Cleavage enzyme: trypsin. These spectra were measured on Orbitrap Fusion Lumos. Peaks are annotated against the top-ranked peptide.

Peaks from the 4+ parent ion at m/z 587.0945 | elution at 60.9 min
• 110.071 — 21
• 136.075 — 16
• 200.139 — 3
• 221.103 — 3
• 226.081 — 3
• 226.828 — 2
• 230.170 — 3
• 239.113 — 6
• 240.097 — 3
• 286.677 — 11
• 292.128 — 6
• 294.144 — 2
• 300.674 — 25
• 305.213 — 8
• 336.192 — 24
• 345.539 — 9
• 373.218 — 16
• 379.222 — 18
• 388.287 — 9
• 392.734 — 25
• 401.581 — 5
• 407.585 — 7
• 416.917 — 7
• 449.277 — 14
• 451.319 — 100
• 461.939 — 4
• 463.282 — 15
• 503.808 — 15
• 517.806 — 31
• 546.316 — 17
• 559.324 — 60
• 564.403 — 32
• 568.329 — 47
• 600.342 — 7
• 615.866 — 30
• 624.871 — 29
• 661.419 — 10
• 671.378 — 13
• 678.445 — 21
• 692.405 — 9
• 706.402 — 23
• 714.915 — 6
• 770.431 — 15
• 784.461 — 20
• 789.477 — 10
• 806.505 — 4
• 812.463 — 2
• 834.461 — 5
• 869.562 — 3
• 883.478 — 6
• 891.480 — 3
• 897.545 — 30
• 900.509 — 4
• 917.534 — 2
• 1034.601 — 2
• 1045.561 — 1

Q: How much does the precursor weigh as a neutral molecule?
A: 2344.349 Da, obtained as 4 × (m/z − 1.00728).

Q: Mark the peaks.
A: y1 (451.32), b8-H2O 2+ (559.32), b8 2+ (568.33), y2 (564.40), b7 2+ (517.81), b9-H2O 2+ (615.87), b6 (897.55), b9 2+ (624.87), b5 2+ (392.73), b3 2+ (300.67), b4 2+ (336.19), b10 2+ (706.40), imm(H) (110.07), y3 (678.45), b5 (784.46), b8 3+ (379.22), imm(Y) (136.08), b2 (463.28), b11 2+ (770.43), b6 2+ (449.28), b4 (671.38), y3-NH3 (661.42), y4-NH3 (789.48), b7 3+ (345.54), whole tag (305.21), b3 (600.34), b9 3+ (416.92), YQ internal (292.13), HT internal (239.11), b12 2+ (834.46), y4 (806.51), HT-H2O internal (221.10), b13 2+ (891.48), b7 (1034.60), y5-NH3 (917.53)

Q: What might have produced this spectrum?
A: [+304.2071]-TGHALLHTLYQQNLK[+304.2071] - 0.99